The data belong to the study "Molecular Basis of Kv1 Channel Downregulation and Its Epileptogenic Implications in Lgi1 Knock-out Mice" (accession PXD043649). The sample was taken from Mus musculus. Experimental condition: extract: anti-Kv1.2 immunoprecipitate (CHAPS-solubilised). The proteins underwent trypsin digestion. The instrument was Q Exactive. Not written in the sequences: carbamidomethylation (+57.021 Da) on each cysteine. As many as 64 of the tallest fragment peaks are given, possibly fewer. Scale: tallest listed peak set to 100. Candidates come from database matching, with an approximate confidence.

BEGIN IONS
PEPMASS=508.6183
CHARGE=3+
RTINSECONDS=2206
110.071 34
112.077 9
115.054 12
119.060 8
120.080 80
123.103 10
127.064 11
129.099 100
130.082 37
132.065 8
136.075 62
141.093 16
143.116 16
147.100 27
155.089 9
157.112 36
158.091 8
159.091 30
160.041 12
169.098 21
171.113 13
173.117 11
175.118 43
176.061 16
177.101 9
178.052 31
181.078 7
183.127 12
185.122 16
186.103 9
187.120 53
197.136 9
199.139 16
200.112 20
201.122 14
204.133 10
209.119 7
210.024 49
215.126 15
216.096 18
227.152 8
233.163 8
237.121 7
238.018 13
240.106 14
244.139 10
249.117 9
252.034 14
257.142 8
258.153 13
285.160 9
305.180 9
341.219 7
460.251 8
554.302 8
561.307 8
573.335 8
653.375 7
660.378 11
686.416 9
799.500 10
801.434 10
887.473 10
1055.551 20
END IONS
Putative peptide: GVAGAIPAAYVHIER [fairly high]
Formula: C69H110N20O19
Monoisotopic mass: 1522.8256 Da
Intensity explained: 17%
Cleavages seen: 6 of 14
Taxon: Mus musculus
Precursor neutral mass: 1522.833 Da
Peak identities: 110.071 is immonium H, 136.075 is immonium Y, 158.091 is y1-NH3, 175.118 is y1, 285.160 is b4, 554.302 is y4, 653.375 is y5, 887.473 is y7, 1055.551 is y9